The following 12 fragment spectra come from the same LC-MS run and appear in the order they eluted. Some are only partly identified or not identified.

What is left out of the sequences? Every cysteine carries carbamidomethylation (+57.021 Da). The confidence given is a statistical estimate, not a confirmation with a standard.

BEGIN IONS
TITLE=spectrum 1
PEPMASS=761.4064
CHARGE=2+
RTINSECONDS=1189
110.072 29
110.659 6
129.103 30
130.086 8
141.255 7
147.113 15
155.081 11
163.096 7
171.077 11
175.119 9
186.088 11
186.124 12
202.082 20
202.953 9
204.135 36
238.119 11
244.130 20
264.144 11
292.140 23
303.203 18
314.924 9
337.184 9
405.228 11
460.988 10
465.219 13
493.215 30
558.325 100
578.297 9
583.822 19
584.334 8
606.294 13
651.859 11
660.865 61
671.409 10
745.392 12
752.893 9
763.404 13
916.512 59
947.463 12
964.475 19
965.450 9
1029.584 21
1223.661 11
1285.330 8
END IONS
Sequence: SNPGHLGSTIPGTVGK
Estimated confidence: 99%
Monoisotopic mass: 1520.7947 Da
Precursor error: +2.3 ppm
Protein match: Pyruvate carboxylase (pyc, B0MJ44)
Species: Anaerostipes caccae
Neutral mass: 1520.798 Da
Peak assignments:
558.33 y6
660.87 y14++
916.51 y10
204.14 y2
129.10 y1-H2O
493.22 b5
110.07 imm(H)
292.14 PGH internal
1029.58 y11
202.08 b2
964.48 b10
583.82 y12++
303.20 y3
147.11 y1
606.29 b6
465.22 a5
186.12 y2-H2O
947.46 b10-NH3
651.86 y14-H2O++
155.08 PG internal
1223.66 y13
671.41 y7
752.89 precursor-NH3++
130.09 y1-NH3

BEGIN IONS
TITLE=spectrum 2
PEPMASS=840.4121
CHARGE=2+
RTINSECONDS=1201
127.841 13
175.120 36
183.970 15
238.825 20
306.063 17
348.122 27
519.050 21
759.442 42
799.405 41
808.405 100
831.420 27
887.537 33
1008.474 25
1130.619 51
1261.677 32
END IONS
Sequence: EAM[Oxidation]AMGADKGVLVTDR
Estimated confidence: 85%
Monoisotopic mass: 1678.8018 Da
Precursor error: +4.6 ppm
Protein match: Electron transfer flavoprotein small subunit (ANACAC_00252, B0M9N0)
Species: Anaerostipes caccae
Neutral mass: 1678.810 Da
Peak assignments:
1130.62 y11
759.44 y7
175.12 y1
887.54 y8
1261.68 y12
831.42 precursor-H2O++
348.12 b3

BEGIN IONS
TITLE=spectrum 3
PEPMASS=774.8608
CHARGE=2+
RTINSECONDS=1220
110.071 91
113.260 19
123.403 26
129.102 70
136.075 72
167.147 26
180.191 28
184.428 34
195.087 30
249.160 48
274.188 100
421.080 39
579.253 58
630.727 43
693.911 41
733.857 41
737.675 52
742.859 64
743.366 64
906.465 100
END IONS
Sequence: HGM[Oxidation]TEAPGYSIDVR
Estimated confidence: 60%
Neutral mass: 1547.707 Da
Peak assignments:
906.47 y8
274.19 y2
110.07 imm(H)
136.08 imm(Y)
743.37 precursor-CH4SO++ 13C
742.86 precursor-CH4SO++
579.25 b6-CH4SO
195.09 b2

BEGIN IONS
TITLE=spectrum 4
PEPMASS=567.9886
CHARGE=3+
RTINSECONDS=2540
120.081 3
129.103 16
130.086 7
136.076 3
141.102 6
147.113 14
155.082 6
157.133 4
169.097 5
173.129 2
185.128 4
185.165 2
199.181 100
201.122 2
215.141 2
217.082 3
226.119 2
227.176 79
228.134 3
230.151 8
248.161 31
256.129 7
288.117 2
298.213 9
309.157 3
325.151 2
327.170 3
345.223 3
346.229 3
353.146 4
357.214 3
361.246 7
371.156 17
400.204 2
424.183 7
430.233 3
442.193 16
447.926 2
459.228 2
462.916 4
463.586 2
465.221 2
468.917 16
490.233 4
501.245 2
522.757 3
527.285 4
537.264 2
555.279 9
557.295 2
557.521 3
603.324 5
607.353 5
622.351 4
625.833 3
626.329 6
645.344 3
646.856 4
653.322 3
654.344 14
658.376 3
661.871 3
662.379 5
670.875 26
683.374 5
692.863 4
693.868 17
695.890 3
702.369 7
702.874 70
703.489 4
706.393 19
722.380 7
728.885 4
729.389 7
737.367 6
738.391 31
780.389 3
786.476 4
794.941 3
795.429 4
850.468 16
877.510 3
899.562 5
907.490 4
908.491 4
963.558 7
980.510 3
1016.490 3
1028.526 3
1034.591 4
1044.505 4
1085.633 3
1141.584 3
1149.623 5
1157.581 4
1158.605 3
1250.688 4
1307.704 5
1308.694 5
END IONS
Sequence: LLAPGTDAIKDM[Oxidation]VITK
Estimated confidence: 99%
Monoisotopic mass: 1700.9383 Da
Precursor error: +3.4 ppm
Protein match: Fructose-1,6-bisphosphate aldolase, class II (fba, B0MEJ1)
Species: Anaerostipes caccae
Neutral mass: 1700.944 Da
Peak assignments:
199.18 a2
227.18 b2
702.87 y13++
738.39 y14++
248.16 y2
670.88 y13-CH4SO++
706.39 y14-CH4SO++
371.16 PGTD internal
693.87 y13-H2O++
850.47 y7
442.19 PGTDA internal
129.10 y1-H2O
468.92 y13+++
654.34 y12++
147.11 y1
298.21 b3
555.28 PGTDAI internal
230.15 y2-H2O
361.25 y3
256.13 PGT internal
729.39 y14-H2O++
722.38 y6
963.56 y8
130.09 y1-NH3
155.08 PG internal
141.10 AP-CO internal
607.35 y5
1149.62 y10
169.10 AP internal
899.56 y8-CH4SO
1307.70 y12
157.13 LA-CO internal
1034.59 y9
490.23 KDM[Oxidation]V internal
185.13 LA internal
1250.69 y11
622.35 y12-CH4SO++
786.48 y7-CH4SO
357.21 IKD internal
625.83 y11++
658.38 y6-CH4SO
794.94 y15++
645.34 y12-H2O++
217.08 TD internal
215.14 IT internal
226.12 APG internal
288.12 TDA internal

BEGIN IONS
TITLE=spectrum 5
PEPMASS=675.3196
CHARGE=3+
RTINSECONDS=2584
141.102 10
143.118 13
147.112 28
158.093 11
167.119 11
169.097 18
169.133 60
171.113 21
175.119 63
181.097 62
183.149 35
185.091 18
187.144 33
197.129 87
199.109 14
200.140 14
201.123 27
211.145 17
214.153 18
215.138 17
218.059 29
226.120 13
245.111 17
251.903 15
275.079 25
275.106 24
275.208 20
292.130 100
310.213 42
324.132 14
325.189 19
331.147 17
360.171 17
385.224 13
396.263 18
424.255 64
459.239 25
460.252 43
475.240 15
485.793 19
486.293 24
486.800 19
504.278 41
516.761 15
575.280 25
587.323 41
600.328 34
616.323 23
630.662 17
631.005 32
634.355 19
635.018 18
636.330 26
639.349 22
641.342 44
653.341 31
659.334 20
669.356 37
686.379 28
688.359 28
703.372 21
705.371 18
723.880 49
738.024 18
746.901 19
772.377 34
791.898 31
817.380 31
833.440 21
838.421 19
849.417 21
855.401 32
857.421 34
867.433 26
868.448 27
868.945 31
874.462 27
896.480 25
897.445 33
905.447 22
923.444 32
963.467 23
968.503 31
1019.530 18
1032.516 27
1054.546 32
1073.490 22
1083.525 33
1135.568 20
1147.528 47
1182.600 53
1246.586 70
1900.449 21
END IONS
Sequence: YQVGCGIVDIM[Oxidation]MHTLDR
Estimated confidence: 95%
Monoisotopic mass: 2022.9325 Da
Precursor error: +2.2 ppm
Protein match: Alcohol dehydrogenase, iron-dependent (ANACAC_01728, B0MDT5)
Species: Anaerostipes caccae
Neutral mass: 2022.937 Da
Peak assignments:
292.13 b2
1246.59 y10
175.12 y1
1182.60 y10-CH4SO
1147.53 y9
641.34 y5
504.28 y4
772.38 y6
1083.53 y9-CH4SO
968.50 y8-CH4SO
817.38 y14++
1032.52 y8
275.11 b2-NH3
516.76 y8++
385.22 y3-H2O
158.09 y1-NH3

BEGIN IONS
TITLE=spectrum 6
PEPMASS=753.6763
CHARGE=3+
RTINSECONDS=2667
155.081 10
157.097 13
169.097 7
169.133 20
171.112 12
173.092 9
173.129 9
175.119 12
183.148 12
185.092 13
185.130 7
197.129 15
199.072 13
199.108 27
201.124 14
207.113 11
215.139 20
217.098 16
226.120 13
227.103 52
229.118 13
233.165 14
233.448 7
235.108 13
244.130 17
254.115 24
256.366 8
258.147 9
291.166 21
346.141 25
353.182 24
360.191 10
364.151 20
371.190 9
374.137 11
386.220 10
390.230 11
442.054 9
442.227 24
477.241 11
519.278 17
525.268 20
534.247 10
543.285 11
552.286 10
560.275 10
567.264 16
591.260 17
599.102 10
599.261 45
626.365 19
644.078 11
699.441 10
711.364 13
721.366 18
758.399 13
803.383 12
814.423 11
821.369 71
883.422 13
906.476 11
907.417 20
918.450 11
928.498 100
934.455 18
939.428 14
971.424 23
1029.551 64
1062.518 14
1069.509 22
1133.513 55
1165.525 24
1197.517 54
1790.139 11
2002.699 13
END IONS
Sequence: SPSVATYDLQPEM[Oxidation]SAM[Oxidation]EVGSK
Estimated confidence: 99%
Monoisotopic mass: 2258.0083 Da
Precursor error: -0.5 ppm
Protein match: 2,3-bisphosphoglycerate-independent phosphoglycerate mutase (gpmI, B0MGC9)
Species: Anaerostipes caccae
Neutral mass: 2258.007 Da
Peak assignments:
821.37 b8
1133.51 y11-CH4SO
1197.52 y11
599.26 y11++
353.18 b4-H2O
442.23 b5
254.12 b3-H2O
971.42 y9
291.17 y3
525.27 b6-H2O
907.42 y9-CH4SO
934.46 b9
244.13 a3
519.28 y5
567.26 y11-CH4SO++
1062.52 b10
157.10 a2
185.09 b2
543.29 b6
390.23 y4
374.14 PEM[Oxidation] internal
371.19 b4
258.15 SVA internal

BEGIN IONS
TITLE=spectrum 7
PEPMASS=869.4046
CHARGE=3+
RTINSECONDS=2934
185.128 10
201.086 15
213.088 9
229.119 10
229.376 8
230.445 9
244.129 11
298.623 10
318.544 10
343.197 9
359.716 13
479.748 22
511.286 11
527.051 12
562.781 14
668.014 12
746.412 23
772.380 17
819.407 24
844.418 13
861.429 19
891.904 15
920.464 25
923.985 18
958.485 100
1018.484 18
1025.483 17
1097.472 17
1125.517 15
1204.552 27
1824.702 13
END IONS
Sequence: ITEADGQNITVEMDMPDDIEITR
Estimated confidence: 60%
Neutral mass: 2605.192 Da
Peak assignments:
958.49 y8
1204.55 y10
746.41 y6
479.75 y8++
861.43 y7
1025.48 b10-H2O
201.09 EA internal
844.42 y7-NH3
229.12 VE internal
213.09 PD internal

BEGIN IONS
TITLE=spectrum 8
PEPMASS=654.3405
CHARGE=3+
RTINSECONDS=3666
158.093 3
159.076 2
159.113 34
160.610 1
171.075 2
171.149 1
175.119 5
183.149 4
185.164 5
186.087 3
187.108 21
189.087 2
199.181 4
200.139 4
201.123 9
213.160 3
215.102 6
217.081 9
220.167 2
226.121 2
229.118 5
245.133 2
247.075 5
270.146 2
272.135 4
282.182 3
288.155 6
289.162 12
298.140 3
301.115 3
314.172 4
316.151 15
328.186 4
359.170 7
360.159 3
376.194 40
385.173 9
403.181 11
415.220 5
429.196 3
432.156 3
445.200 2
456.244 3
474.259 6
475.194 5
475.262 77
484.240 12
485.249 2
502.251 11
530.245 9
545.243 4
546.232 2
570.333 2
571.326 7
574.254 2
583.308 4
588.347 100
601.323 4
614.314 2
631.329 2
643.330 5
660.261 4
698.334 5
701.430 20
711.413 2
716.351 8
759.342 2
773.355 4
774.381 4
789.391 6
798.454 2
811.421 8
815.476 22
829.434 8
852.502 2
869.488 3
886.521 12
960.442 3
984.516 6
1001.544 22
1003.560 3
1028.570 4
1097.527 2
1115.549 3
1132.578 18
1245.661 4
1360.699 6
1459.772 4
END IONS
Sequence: SVTDVVDIMDANILVSGGR
Estimated confidence: 99%
Monoisotopic mass: 1959.9935 Da
Precursor error: +3.1 ppm
Protein match: Electron transfer flavoprotein FAD-binding domain protein (etfA, B0M9M9)
Species: Anaerostipes caccae
Neutral mass: 1960.000 Da
Peak assignments:
588.35 y6
475.26 y5
376.19 y4
159.11 a2
815.48 y8
1001.54 y10
187.11 b2
701.43 y7
1132.58 y11
316.15 VTD internal
289.16 y3
484.24 b5-H2O
886.52 y9
403.18 b4
502.25 b5
385.17 b4-H2O
201.12 VT internal
217.08 TD internal
716.35 b7
811.42 b8-H2O
829.43 b8
359.17 y4-NH3
571.33 y6-NH3
1360.70 y13
984.52 y10-NH3
288.16 b3
474.26 a5
215.10 DV internal
698.33 b7-H2O
247.08 MD internal
185.16 LV-CO internal
229.12 DI internal
175.12 y1
415.22 VTDV internal
1459.77 y14
314.17 DVV internal
1245.66 y12
328.19 VDI internal
601.32 b6
583.31 b6-H2O
272.14 y3-NH3
360.16 DIM internal
158.09 y1-NH3
869.49 y9-NH3
432.16 MDAN internal
429.20 DVVD internal
1115.55 y11-NH3
213.16 LV internal
186.09 AN internal
301.12 DAN internal
298.14 VTD-H2O internal
798.45 y8-NH3
270.15 b3-H2O
570.33 y6-H2O
189.09 TD-CO internal
245.13 IM internal

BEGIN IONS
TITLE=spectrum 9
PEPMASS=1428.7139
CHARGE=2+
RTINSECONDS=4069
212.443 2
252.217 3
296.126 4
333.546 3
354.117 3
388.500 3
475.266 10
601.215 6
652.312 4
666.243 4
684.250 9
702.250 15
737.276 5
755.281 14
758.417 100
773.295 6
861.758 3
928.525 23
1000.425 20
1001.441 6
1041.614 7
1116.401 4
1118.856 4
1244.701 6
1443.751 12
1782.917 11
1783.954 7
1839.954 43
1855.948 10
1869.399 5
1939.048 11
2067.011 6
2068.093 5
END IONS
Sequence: QTTDGDTAQVGPEISEWLGIPSVSNVR
Estimated confidence: 90%
Monoisotopic mass: 2855.3937 Da
Precursor error: +6.8 ppm
Protein match: Electron transfer flavoprotein small subunit (ANACAC_01351, B0MCQ9)
Species: Anaerostipes caccae
Neutral mass: 2855.413 Da
Peak assignments:
758.42 y7
1839.95 y17
928.53 y9
1000.43 b10-NH3
702.25 b7-NH3
1443.75 y13
1782.92 y16
1939.05 y18
475.27 y4
1041.61 y10
773.30 b8-NH3
601.22 b6-NH3

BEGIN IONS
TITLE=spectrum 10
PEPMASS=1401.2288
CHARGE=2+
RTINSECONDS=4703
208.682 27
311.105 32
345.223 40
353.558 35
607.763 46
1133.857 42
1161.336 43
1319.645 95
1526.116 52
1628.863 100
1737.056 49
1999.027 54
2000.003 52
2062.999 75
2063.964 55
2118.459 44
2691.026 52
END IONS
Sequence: QIGLTIIGM[Oxidation]DDPLVGGVVDAFEAEGLR
Estimated confidence: 60%
Neutral mass: 2800.443 Da
Peak assignments:
1628.86 y16
1319.65 y13
2063.00 y20
345.22 y3

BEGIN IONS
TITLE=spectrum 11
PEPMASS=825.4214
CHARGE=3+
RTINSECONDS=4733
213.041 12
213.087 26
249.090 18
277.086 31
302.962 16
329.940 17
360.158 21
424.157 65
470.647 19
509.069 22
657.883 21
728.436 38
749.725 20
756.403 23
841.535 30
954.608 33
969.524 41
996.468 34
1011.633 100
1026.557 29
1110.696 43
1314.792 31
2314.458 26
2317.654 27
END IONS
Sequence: M[Oxidation]EFITYETEGFVGILTINRPK
Estimated confidence: 90%
Monoisotopic mass: 2473.2563 Da
Precursor error: -5.6 ppm
Protein match: short-chain-enoyl-CoA hydratase (crt, B0M9N3)
Species: Anaerostipes caccae
Neutral mass: 2473.242 Da
Peak assignments:
1011.63 y9
424.16 b3
1110.70 y10
969.52 y17++
728.44 y6
954.61 y8
277.09 b2
1314.79 y12
841.54 y7
213.09 b2-CH4SO
360.16 b3-CH4SO
249.09 a2

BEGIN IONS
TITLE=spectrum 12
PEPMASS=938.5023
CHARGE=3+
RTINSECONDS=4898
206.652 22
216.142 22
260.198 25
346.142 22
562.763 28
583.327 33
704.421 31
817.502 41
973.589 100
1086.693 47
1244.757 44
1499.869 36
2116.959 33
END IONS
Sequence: TSSGYSLLNLM[Oxidation]IGSEGTLGVITELTLK
Estimated confidence: 60%
Neutral mass: 2812.485 Da
Peak assignments:
973.59 y9
1086.69 y10
1244.76 y12
817.50 y7
704.42 y6
260.20 y2

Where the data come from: Species listed for the study: Anaerostipes caccae and Pseudoramibacter alactolyticus. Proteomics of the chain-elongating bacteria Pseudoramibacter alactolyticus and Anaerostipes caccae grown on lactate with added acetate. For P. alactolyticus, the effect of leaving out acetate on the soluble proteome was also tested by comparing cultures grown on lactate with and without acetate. Sample conditions: material: cells; time: mid-exponential phase. Protein digestion was performed with trypsin. Instrument: Q Exactive (fragmentation by HCD).